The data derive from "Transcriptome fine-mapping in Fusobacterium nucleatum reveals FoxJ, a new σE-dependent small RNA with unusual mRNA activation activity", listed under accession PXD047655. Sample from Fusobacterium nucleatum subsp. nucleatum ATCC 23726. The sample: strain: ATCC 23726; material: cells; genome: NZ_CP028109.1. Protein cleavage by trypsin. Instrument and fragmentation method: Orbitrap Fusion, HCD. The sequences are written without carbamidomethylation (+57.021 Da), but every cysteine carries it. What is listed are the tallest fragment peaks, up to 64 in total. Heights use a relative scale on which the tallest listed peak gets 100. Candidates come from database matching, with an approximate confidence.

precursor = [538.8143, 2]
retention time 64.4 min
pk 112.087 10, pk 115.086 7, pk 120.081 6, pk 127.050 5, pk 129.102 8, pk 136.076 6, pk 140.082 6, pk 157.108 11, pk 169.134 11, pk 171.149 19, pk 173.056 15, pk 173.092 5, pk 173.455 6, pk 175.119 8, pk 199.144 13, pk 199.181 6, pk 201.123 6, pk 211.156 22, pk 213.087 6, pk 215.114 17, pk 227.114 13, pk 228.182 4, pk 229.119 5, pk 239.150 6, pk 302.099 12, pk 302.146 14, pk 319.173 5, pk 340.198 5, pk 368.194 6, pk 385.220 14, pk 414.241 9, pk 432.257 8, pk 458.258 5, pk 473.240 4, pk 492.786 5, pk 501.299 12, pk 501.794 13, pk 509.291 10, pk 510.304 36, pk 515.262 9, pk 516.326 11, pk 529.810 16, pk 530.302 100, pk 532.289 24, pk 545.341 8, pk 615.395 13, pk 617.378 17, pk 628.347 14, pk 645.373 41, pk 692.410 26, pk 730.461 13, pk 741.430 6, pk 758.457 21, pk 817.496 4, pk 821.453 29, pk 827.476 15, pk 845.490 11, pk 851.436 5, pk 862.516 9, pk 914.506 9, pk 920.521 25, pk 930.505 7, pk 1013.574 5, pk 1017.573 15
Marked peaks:
mz,ion
319.173,y3
432.257,y4
545.341,y5
692.410,y6
821.453,y7
920.521,y8
385.220,b3
532.289,b4
645.373,b5
758.457,b6
845.490,b7
501.299,b8(2+)
215.114,y2-17
302.146,y3-17
239.150,b2-17
368.194,b3-17
515.262,b4-17
628.347,b5-17
741.430,b6-17
827.476,b7-18
492.786,b8-17(2+)
228.182,a2
617.378,a5
730.461,a6
817.496,a7
529.810,p-18(2+)
530.302,p-17(2+)
201.123,int(IS)
229.119,int(VE)
112.087,R-17 immonium
120.081,F immonium
Ranking:
- RVEFIISRG, probability 0.99
PTMs: none | Elemental formula: C48H81N15O13 | Theoretical neutral mass: 1075.6138 Da | Precursor mass error: +0.2 ppm | Share of listed intensity explained: 60% | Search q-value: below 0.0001 | Protein: OmpA family protein (ompF, D5RC11) | Observed mass: 1075.614 Da | Order not fixed by the main ion series: none
Likely also present: GDEVVVVSPDVGGVKR [z=3] - b2 173.056, y1 175.119, b3 302.099, y5 516.326, y6 615.395, y9 914.506, y10 1013.574